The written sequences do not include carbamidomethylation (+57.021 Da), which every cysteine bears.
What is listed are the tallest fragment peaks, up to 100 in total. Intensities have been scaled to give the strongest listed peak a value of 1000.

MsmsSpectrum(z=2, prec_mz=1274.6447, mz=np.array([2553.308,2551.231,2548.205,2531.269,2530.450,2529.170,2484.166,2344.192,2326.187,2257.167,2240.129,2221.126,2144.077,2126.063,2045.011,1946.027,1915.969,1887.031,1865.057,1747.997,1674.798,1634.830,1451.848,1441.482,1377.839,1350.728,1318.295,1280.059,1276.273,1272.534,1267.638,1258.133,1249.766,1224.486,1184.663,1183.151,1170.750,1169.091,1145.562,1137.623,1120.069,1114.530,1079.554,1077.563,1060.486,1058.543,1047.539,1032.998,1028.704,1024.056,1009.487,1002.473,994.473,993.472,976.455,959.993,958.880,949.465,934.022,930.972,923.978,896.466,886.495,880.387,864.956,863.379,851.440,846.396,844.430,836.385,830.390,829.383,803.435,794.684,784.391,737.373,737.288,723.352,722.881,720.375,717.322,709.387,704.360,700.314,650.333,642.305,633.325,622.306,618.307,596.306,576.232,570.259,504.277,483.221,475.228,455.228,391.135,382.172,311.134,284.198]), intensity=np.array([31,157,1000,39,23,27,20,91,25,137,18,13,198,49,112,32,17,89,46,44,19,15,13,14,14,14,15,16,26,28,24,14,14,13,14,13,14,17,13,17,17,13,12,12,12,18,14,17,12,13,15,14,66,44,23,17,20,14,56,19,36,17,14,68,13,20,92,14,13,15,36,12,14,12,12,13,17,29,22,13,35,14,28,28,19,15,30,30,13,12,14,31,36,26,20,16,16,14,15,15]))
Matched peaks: {"504.28": "y4", "633.33": "y5", "704.36": "y6", "803.44": "y7", "2221.13": "y19", "475.23": "b4", "622.31": "b5", "723.35": "b6", "851.44": "b7", "1915.97": "b17", "2045.01": "b18", "2144.08": "b19", "2257.17": "b20", "2344.19": "b21", "311.13": "b3-NH3", "650.33": "b12-NH3^2+", "2126.06": "b19-H2O", "2240.13": "b20-NH3", "1120.07": "b20-H2O^2+", "2326.19": "b21-H2O"}
Peptide: NVNFFTKPPIGTWDQVAEVLSW
Certainty: 99%
Formula: C121H174N28O33; Explained intensity: 26%; Protein match: Signal transducer and activator of transcription 3 (Stat3, P42227); Measured neutral mass: 2547.275 Da

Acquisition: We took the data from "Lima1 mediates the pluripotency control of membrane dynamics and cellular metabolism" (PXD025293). Sample source (organism): Mus musculus. Conditions of this sample: treatment: proximity-dependent biotinylation of Lima1 interactors; extract: anti-biotin antibody enrichment of biotinylated peptides. Proteins were proteolysed with trypsin. Mass spectrometer used: timsTOF Pro. The peak lists were processed by MaxQuant, which moves fragments of known charge to their 1+ m/z.